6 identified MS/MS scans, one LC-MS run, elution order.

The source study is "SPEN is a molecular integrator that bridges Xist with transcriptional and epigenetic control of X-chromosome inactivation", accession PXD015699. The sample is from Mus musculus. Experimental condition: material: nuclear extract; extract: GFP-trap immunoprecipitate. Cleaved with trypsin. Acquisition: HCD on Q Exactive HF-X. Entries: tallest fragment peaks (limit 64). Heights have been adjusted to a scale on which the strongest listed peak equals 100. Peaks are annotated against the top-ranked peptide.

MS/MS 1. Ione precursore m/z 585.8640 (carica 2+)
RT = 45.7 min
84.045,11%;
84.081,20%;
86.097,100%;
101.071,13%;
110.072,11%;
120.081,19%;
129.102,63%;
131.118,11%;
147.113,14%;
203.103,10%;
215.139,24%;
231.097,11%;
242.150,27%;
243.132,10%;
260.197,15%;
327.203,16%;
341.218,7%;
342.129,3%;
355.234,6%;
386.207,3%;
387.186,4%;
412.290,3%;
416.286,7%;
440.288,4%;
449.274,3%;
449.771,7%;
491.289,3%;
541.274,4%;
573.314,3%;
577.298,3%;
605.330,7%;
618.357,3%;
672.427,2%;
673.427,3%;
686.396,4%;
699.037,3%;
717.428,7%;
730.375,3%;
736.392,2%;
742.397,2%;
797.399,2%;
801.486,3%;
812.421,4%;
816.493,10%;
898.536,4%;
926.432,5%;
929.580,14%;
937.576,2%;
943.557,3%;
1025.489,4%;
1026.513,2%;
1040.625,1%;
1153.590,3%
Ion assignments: y(1) (147.113); y(5) (618.357); y(6) (717.428); y(7) (816.493); y(8) (929.580); b(2) (242.150); b(3) (355.234); b(8) (937.576); y(1)-H2O (129.102); internal QLV (341.218); internal QLVV (440.288); imm Q-NH3 (84.045); imm K-NH3 (84.081); imm L/I (86.097); imm Q (101.071)
Top candidate: LQLVVLRDSK
Estimated probability: 0.99
Modifications: none | Explained intensity: 57% | Measured neutral mass: 1169.713 Da | Stretches of unproven order: L1-Q2, L6-D8
Probably co-isolated: TFRPAIQPLKPPTYK (3+), giving b(5) (573.314); y(5) (605.330); b(6) (686.396); y(8) (943.557)

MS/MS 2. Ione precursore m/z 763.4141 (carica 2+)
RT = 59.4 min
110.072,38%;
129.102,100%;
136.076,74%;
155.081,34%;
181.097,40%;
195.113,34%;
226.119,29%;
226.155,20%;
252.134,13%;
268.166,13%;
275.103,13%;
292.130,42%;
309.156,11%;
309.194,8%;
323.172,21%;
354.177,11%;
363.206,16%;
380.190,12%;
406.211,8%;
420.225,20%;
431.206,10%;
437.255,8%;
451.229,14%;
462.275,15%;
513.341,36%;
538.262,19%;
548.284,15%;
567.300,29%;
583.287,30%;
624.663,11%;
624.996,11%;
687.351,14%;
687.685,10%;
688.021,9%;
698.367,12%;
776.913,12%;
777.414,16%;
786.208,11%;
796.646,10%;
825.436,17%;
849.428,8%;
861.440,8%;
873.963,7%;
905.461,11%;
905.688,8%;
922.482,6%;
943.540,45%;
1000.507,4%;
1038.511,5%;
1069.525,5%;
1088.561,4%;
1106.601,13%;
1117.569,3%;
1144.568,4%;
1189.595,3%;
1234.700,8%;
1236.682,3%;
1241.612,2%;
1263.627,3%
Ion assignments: y(5) (513.341); y(8) (943.540); y(9) (1106.601); y(10) (1234.700); b(2) (292.130); b(3) (420.225); b(4) (583.287); y(1)-H2O (129.102); b(2)-NH3 (275.103); b(10)-NH3 (1263.627); internal PAV (268.166); internal PFW (431.206); internal PFWPAV (698.367); imm Y (136.076)
Top candidate: YQKYPFWPAVVK
Estimated probability: 0.90
Modifications: none | Explained intensity: 41% | Measured neutral mass: 1524.814 Da | Stretches of unproven order: Y1-Q2, P5-W7, P8-K12

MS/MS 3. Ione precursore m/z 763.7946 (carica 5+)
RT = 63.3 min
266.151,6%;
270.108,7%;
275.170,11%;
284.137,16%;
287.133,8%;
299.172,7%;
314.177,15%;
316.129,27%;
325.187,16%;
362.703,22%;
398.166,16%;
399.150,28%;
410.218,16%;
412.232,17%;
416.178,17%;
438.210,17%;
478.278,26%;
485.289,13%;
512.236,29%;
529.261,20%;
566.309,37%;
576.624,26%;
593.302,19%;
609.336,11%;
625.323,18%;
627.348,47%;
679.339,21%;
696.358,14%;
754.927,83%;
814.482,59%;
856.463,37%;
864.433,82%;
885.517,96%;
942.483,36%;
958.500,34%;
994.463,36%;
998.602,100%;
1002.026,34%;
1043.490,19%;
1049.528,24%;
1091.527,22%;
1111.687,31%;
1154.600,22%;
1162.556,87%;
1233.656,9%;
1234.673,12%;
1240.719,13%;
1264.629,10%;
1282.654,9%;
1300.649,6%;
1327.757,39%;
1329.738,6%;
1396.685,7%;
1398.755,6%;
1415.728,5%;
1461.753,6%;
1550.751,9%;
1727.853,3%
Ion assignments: y(6) (679.339); y(9) (994.463); y(11) (1162.556); y(16) (1727.853); y(16)++ (864.433); y(16)+++ (576.624); y(20)++ (1049.528); y(22)++ (1154.600); y(27)+++ (958.500); b(6) (627.348); b(6)++ (314.177); b(7)++ (362.703); b(9) (942.483); b(6)-H2O (609.336); a(3) (275.170); internal PAP (266.151); internal PVQ (325.187); internal PWK (412.232); internal PGPWK (566.309)
Top candidate: SSKPVQPMSPGPWKPIPSVSPGPWKPAPSMSTASWK
Estimated probability: 0.90
Modifications: none | Explained intensity: 38% | Measured neutral mass: 3813.937 Da | Stretches of unproven order: S1-Q6, M8-S9, P10-K14, P15-I16, P17-S20, P21-K25, P26-A27, P28-M30, S31-K36

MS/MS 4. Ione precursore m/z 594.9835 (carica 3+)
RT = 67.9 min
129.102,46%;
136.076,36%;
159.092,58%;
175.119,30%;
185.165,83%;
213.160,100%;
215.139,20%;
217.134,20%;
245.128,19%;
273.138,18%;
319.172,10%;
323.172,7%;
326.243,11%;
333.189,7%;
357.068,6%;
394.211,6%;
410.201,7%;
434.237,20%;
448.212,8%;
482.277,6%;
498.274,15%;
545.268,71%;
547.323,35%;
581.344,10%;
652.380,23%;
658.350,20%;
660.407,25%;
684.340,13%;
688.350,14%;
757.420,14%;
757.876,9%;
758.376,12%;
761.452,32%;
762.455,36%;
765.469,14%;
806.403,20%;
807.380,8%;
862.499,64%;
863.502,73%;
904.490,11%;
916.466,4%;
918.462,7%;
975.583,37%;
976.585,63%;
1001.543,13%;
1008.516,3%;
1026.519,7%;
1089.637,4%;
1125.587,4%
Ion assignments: y(1) (175.119); y(3) (319.172); y(4) (448.212); y(5) (545.268); y(5)++ (273.138); y(6) (658.350); y(7) (757.420); y(8) (904.490); y(9) (1001.543); b(11) (1026.519); b(12) (1125.587); y(2)-NH3 (245.128); b(11)-H2O (1008.516)
Top candidate: VSVSPGPASPFVLPEGSR
Estimated probability: 0.90
Modifications: none | Explained intensity: 19% | Measured neutral mass: 1781.929 Da | Stretches of unproven order: V1-S9, G16-S17
Probably co-isolated: VLITTLITASR (2+), giving b(2) (213.160); b(3) (326.243); y(3) (333.189); y(4) (434.237); y(5) (547.323); y(6) (660.407); y(7) (761.452); y(8) (862.499); y(9) (975.583)

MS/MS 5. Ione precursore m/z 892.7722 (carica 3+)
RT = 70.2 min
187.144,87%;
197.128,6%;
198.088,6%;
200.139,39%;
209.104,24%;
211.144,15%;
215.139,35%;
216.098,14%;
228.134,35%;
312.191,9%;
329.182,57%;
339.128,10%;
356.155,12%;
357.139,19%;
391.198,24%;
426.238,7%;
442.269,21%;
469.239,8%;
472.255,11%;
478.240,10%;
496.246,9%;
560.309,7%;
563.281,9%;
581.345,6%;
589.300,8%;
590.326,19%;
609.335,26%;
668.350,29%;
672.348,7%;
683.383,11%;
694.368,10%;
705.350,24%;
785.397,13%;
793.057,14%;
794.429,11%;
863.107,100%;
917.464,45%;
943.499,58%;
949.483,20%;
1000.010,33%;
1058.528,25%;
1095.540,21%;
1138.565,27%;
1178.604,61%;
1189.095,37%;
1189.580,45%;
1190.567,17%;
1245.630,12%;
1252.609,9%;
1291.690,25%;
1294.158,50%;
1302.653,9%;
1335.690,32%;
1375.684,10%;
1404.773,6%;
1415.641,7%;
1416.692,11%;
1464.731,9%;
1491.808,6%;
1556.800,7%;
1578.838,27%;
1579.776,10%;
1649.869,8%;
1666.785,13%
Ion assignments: y(6) (683.383); y(8) (943.499); y(8)++ (472.255); y(9) (1058.528); y(10) (1189.580); y(11) (1302.653); y(12) (1416.692); y(13) (1579.776); y(14) (1666.785); y(20)++ (1095.540); b(2) (216.098); y(4)-NH3 (442.269); y(22)-H2O++ (1178.604); b(2)-H2O (198.088); b(4)-H2O (356.155); b(4)-NH3 (357.139); b(5)-H2O (469.239); internal QLS (329.182); internal YNL (391.198)
Top candidate: QSSALGPAGQLSYNLMDPYSHQALK
Estimated probability: 0.90
Modifications: none | Explained intensity: 31% | Measured neutral mass: 2675.295 Da | Stretches of unproven order: Q1-S2, S3-L5, G6-L11, P18-Y19, S20-K25

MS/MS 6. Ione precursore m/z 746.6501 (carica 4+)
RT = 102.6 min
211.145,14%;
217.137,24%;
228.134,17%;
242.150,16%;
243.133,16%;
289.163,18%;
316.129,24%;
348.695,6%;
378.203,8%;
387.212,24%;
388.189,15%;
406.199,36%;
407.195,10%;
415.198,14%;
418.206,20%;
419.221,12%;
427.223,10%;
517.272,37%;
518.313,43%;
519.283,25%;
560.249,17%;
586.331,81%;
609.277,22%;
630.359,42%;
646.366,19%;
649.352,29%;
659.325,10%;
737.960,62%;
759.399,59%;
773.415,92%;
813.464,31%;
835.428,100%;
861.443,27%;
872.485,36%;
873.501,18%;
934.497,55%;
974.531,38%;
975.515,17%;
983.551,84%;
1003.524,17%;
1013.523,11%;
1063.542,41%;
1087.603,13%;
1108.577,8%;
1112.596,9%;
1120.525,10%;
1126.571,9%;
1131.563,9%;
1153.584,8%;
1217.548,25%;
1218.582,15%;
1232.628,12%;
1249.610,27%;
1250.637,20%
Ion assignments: y(2) (289.163); y(3) (418.206); y(4) (517.272); y(5) (630.359); y(6) (759.399); y(7) (872.485); y(8) (1003.524); y(10) (1232.628)
Top candidate: ALINSQELGDEKIQIVTQMLELVENR
Estimated probability: 0.90
Modifications: none | Explained intensity: 16% | Measured neutral mass: 2982.571 Da | Stretches of unproven order: A1-V16, T17-Q18, N25-R26